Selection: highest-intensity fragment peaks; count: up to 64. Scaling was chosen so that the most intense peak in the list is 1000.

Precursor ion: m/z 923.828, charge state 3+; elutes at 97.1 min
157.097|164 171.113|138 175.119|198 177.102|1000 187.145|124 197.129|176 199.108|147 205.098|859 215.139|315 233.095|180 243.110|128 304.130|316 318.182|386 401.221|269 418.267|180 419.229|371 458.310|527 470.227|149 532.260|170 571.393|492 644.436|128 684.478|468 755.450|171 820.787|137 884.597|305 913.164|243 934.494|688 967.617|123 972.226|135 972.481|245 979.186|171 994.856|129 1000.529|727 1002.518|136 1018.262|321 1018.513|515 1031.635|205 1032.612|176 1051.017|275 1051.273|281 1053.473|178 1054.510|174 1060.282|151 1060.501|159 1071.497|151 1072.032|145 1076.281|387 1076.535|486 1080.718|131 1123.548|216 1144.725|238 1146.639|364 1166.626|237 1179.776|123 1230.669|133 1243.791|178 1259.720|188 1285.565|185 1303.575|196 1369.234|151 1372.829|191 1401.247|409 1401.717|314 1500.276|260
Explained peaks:
y4 418.267
y6 +II 644.436
y11 1146.639
y12 +L 1259.720
b2 +VP 197.129
b11-H2O 1123.548
Ranking:
* VPIVMAQEGESLQQLNDSSVIISALK, highly likely, 90%
PTMs: none | Chemical formula: C120H205N31O41S | Calculated monoisotopic mass: 2768.4630 Da | Protein match: Prostaglandin E synthase 2 (PTGES2, Q66LN0) | Protein's organism: Bos taurus

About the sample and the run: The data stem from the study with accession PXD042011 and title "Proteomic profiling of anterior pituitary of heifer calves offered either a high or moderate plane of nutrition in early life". The biological material was derived from Bos taurus. Sample conditions: material: anterior pituitary; time: 21 weeks of age. Peptides were produced with trypsin as the protease. Fragment spectra were generated by HCD and measured on Q Exactive HF.